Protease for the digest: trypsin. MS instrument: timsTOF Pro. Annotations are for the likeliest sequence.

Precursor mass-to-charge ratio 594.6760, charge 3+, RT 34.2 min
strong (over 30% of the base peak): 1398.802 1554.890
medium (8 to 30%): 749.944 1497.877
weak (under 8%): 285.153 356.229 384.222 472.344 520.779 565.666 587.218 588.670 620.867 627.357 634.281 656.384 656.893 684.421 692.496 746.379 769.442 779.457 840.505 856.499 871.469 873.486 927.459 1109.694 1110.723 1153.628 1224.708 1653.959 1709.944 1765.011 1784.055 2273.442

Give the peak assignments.
b4 = 285.153 | a5 = 356.229 | b5 = 384.222 | y4 = 472.344 | precursor-H2O+++ = 588.670 | y11++ = 620.867 | y12++ = 656.384 | y6 = 684.421 | y15-NH3++ = 769.442 | y10 = 1109.694 | y13 = 1398.802 | y14 = 1497.877 | y15 = 1554.890 | y16 = 1653.959

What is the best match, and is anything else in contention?
AGVGVSAMGVLRPDLIVK
Posterior probability: 99%

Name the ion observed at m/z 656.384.
The ion y12++ accounts for m/z 656.384: the last 12 residues (AMGVLRPDLIVK), charge 2+.

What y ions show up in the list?
y4, y6, y10, y11, y12, y13, y14, y15 and y16.